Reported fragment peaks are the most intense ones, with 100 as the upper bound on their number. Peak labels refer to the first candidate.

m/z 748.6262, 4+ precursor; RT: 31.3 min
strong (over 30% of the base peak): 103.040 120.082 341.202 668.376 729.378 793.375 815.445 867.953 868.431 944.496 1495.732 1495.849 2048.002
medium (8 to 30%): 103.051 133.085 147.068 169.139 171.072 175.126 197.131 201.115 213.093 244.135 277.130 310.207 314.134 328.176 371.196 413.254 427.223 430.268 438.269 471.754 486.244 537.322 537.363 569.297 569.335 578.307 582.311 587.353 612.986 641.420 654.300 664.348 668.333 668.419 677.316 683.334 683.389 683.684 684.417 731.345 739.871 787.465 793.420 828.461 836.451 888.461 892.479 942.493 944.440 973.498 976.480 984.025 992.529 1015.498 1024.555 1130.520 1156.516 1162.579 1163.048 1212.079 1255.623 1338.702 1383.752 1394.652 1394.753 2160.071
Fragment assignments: 664.348: y6, 793.375: y7 +E, 867.953: y15++, 2048.002: y18 +PDT, 683.334: y18+++, 1162.579: y20++ +FE, 1212.079: y21++ +V, 668.376: b6, 815.445: b7 +F, 944.496: b8 +E, 413.254: y4-NH3, 1015.498: y18-H2O++, 2160.071: y19-NH3, 314.134: internal PDT, 438.269: internal PVLQ, 120.082: F immonium
Match: MPVLQVFEPDTPDKPKNYVESM(ox)AIAR (prob. 90%)
Mods: oxidation on M22
Formula: C133H211N33O41S2
Intensity explained: 32%
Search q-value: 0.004
Precursor neutral mass: 2990.476 Da
Stretches of unproven order: M1-Q5, P9-T11, P12-V19, S21-R26

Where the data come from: The sample was obtained from Opisthorchis viverrini. Vesicles from adult fluke culture medium purified by ultracentrifugation and an iodixanol gradient; trypsin shaving, sonication cargo release, Triton/SDS membrane solubilisation; in-gel digestion (5 slices); Eksigent nanoLC C18, TripleTOF 6600, positive mode, information-dependent acquisition. Sample details: material: 120k extracellular vesicles from adult worm excretory/secretory products; medium: RPMI 1640 with 1% glucose; extract: surface peptides (trypsin shaving). Proteins were proteolysed with trypsin. For these measurements the instrument was TripleTOF 6600.